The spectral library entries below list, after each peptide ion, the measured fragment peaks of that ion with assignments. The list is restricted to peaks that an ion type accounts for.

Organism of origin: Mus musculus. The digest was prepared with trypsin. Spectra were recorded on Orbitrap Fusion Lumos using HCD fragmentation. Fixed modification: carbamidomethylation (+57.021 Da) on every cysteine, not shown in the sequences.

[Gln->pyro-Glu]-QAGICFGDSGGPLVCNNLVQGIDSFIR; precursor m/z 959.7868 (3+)
175.118 11 y1
183.148 6 internal PL-CO
211.143 9 internal PL
212.102 7 a3
229.091 6 internal NN
280.109 11 internal CF-CO
308.104 9 internal CF
325.185 81 a4
341.216 6 internal LVQ
353.179 53 b4
367.231 6 internal GPLV
389.122 9 internal CNN
435.269 6 y3
480.152 14 internal CFGD
495.202 5 b5-H2O
502.204 17 internal CNNL
513.209 41 b5
522.300 40 y4
637.326 43 y5
660.276 7 b6
717.296 6 b7
750.410 8 y6
807.429 81 y7
917.480 8 y8-H2O
918.467 28 y8-NH3
935.487 100 y8
942.480 7 y17-H2O²⁺
1015.393 7 b11-H2O
1033.394 6 b11
1034.554 72 y9
1147.635 25 y10
1261.680 12 y11
1375.723 26 y12
1518.729 13 y13-NH3
1535.753 67 y13
1634.816 12 y14
1635.812 18 y14 M+1
Confidence: 99%

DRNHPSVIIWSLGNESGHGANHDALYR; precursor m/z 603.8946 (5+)
159.091 33 imm. W
175.118 10 y1
345.157 37 b6-H2O²⁺
354.163 38 b6²⁺
394.692 54 b7-H2O²⁺
403.697 56 b7²⁺
451.265 10 y3
460.239 100 b8²⁺
495.240 14 a4
500.280 27 internal IIWS
508.747 16 y9²⁺
516.781 48 b9²⁺
522.301 45 y4
523.235 67 b4
577.276 24 y10²⁺
605.786 21 y11²⁺
609.819 18 b10²⁺
637.327 32 y5
644.330 32 b11-H2O²⁺
649.302 56 y12²⁺
653.336 44 b11²⁺
704.818 21 y13-H2O²⁺
713.823 17 y13²⁺
762.333 11 y14-NH3²⁺
770.844 25 y14²⁺
774.384 15 y6
778.391 11 a7
790.350 13 y15-H2O²⁺
790.844 34 y15-NH3²⁺
799.354 100 y15²⁺
806.386 30 b7
855.896 33 y16²⁺
888.427 15 y7
890.903 15 y17-NH3²⁺
899.411 44 y17²⁺
919.469 33 b8
959.463 15 y8
992.451 16 y18²⁺
1016.485 47 y9
1032.553 27 b9
Confidence: 99%